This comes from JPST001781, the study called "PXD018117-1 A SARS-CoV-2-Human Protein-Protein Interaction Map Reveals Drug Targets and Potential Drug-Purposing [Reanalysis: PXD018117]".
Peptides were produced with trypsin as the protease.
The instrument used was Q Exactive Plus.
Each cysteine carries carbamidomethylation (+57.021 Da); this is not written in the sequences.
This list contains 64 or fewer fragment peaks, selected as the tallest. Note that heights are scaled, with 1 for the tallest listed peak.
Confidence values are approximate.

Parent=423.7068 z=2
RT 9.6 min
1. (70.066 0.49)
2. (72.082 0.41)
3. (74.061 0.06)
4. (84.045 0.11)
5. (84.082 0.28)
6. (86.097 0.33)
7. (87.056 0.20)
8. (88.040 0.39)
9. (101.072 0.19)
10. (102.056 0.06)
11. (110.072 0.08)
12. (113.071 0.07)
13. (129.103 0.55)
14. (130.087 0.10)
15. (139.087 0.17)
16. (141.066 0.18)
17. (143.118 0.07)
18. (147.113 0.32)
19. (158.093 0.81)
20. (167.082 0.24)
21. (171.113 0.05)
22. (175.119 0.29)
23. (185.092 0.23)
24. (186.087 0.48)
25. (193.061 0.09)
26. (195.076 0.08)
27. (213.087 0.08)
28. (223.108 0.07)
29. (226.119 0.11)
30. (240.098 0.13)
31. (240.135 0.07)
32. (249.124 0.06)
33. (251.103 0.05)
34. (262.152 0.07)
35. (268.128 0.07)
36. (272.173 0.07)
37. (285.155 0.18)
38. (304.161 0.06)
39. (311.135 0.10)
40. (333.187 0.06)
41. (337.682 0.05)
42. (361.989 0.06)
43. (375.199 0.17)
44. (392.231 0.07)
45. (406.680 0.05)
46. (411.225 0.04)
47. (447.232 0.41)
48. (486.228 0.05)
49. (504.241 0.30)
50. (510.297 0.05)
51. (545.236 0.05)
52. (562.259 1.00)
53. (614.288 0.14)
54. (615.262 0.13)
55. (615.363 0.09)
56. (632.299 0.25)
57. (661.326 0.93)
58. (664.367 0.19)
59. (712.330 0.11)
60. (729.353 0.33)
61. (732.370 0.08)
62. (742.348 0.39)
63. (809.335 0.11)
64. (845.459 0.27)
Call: NAVDNASR
Probability correct: 99%
Other contenders: none
Calculated mass: 845.3991 Da; Precursor mass error: -0.1 ppm; Bonds covered: 7 of 7; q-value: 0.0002; Order not fixed by the main ion series: none
Assigned peaks: y1 at 175.119; y2 at 262.152; y3 at 333.187; y4 at 447.232; y5 at 562.259; y6 at 661.326; y7 at 732.370; b2 at 186.087; b3 at 285.155; y5-NH3 at 545.236; b3-NH3 at 268.128; a1 at 87.056; a2 at 158.093; imm V at 72.082; imm D at 88.040